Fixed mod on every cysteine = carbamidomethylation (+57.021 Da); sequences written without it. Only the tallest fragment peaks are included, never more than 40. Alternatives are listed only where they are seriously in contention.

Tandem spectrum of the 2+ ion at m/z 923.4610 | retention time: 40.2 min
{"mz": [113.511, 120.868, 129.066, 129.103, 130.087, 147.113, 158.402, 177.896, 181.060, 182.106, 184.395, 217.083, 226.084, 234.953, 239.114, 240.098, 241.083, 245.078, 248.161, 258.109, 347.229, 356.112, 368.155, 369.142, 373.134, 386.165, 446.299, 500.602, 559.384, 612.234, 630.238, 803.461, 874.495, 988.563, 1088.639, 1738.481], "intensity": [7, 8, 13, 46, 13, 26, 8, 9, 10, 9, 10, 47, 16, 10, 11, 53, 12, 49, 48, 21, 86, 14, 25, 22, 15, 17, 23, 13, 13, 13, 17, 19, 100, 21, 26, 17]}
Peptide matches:
1. DEQQEQTIAEDLVVTK: 99%
Molecular formula: C77H128N20O32
Matched intensity: 72%
Backbone bonds with an ion: 11 of 15
Source protein: Proliferation-associated protein 2G4 (PA2G4, Q9UQ80)
Precursor neutral mass: 1844.907 Da
Stretches of unproven order: D1-E2, Q4-E5, T7-I8, E10-D11
Labelled peaks: y1-H2O (129.103), y1-NH3 (130.087), y1 (147.113), a2 (217.083), int(EQ-H2O) (240.098), b2 (245.078), y2 (248.161), int(EQ) (258.109), y3 (347.229), b3-NH3 (356.112), b3 (373.134), y4 (446.299), y5 (559.384), b5-H2O (612.234), b5 (630.238), y7 (803.461), y8 (874.495), y10 (1088.639)

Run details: Sample species: Homo sapiens. The peptide ions were fragmented by HCD.